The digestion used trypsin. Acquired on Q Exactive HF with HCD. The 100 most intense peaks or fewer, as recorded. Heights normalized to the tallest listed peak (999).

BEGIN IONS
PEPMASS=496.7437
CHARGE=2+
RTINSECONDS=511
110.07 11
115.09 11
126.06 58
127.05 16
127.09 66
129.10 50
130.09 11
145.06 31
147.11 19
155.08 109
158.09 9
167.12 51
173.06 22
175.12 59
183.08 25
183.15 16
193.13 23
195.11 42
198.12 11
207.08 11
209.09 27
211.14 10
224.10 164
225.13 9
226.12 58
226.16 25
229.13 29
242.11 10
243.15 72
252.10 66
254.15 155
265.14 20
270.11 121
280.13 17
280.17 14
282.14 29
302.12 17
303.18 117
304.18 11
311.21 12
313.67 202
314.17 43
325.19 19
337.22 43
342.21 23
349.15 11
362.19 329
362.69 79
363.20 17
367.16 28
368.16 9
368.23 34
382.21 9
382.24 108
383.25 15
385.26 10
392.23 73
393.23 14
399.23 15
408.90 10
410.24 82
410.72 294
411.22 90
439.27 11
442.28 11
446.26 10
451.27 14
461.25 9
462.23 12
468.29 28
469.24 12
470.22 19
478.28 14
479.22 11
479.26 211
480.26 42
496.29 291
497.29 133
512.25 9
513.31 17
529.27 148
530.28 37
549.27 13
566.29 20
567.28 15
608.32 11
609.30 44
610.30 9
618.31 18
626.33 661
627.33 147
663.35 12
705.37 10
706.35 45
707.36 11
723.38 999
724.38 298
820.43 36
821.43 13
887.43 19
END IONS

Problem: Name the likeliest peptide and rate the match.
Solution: DGPPPPEQR, 99%

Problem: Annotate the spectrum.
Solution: y6 = 723.38 | y5 = 626.33 | y6(2+) = 362.19 | y6 M+1 = 724.38 | y7(2+) = 410.72 | y5(2+) = 313.67 | y4 = 529.27 | y5 M+1 = 627.33 | b3 = 270.11 | y2 = 303.18 | internal GP = 155.08 | y7(2+) M+1 = 411.22 | y6(2+) M+1 = 362.69 | b3-H2O = 252.10 | internal GP-CO = 127.09 | y1 = 175.12 | internal PP-CO = 167.12 | y6-NH3 = 706.35 | y5-NH3 = 609.30 | y5(2+) M+1 = 314.17 | internal PP = 195.11 | y4 M+1 = 530.28 | y7 = 820.43 | a2 = 145.06 | b4 = 367.16 | b2 = 173.06 | y4(2+) = 265.14 | internal PPPEQ = 549.27 | y7 M+1 = 821.43 | b4-H2O = 349.15 | y5-H2O = 608.32 | y6-NH3 M+1 = 707.36 | y2 M+1 = 304.18 | a3 = 242.11 | y6-H2O = 705.37 | b4 M+1 = 368.16 | y1-NH3 = 158.09 | y5-NH3 M+1 = 610.30 | y4-NH3 = 512.25

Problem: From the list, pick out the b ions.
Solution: b2, b3 and b4.

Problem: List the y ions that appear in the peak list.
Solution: y1, y2, y4, y5, y6 and y7.

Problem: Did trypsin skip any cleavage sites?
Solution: The peptide contains none.

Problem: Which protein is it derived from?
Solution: Multiple organellar RNA editing factor 9, chloroplastic (MORF9, Q9LPZ1, Arabidopsis thaliana), residues 212 to 220; the same sequence is also encoded elsewhere (other genes: 1).